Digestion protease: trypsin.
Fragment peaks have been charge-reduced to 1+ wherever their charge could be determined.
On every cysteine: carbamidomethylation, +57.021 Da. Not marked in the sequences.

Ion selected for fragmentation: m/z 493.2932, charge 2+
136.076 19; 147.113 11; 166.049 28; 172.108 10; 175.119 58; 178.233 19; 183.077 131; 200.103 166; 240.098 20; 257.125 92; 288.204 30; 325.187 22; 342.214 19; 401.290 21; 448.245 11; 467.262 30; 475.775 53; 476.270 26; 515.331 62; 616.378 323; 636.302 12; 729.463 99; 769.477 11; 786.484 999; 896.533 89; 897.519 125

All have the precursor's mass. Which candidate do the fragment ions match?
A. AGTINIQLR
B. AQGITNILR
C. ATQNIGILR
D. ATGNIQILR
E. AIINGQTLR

Answer: B
Ion matches (b and y): 2 for A, 9 for B, 3 for C, 3 for D and 2 for E.

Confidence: 0.99
Fragment annotation: {"175.119": "y1", "288.204": "y2", "401.290": "y3", "515.331": "y4", "616.378": "y5", "729.463": "y6", "786.484": "y7", "200.103": "b2", "257.125": "b3", "896.533": "y8-H2O", "897.519": "y8-NH3", "183.077": "b2-NH3", "240.098": "b3-NH3", "172.108": "a2"}